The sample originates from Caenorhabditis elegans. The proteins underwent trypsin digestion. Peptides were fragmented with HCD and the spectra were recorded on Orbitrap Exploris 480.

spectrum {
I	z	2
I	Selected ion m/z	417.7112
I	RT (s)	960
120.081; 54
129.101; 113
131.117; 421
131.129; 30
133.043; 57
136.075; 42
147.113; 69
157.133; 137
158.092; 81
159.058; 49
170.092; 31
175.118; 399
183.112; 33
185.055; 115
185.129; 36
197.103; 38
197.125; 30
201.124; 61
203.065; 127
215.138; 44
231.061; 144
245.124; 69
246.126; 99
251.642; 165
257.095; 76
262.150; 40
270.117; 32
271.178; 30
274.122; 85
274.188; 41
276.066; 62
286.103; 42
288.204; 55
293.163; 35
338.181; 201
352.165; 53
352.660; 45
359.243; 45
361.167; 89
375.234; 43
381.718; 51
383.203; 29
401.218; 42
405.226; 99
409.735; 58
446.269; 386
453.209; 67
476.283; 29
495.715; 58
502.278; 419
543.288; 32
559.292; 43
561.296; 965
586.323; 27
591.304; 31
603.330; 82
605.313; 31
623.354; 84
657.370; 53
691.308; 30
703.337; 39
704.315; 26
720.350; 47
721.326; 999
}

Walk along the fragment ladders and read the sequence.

The 2+ precursor at m/z 417.7112 corresponds to a neutral mass of 833.408 Da.

y ladder (C-terminus first), start = water + proton (19.018):
y1 175.118: +156.100 = R
y2 288.204: +113.086 = L/I
y3 359.243: +71.039 = A
y4 446.269: +87.026 = S
y5 561.296: +115.027 = D
y6 721.326: +160.030 = C(+57.02)
Intact peptide (MH+) less the final y ion: 113.09 = L/I

Record: peptide LC(cam)DSALR, matched; mass 833.407 Da, calculated. The steps do not tell L from I, so the letters chosen there are not shown by the ladders.

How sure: 0.99
Peak labels: y1 (175.12) | y2 (288.20) | y3 (359.24) | y4 (446.27) | y5 (561.30) | y6 (721.33) | y6 2+ (361.17) | b2 (274.12) | y1-NH3 (158.09) | y2-NH3 (271.18) | y5-H2O (543.29) | y6-H2O 2+ (352.17) | y6-NH3 2+ (352.66) | a2 (246.13) | internal-AL-CO (157.13) | internal-DS-H2O (185.06) | internal-AL (185.13) | internal-DS (203.07) | internal-C(cam)D (276.07) | Imm-C(cam) (133.04)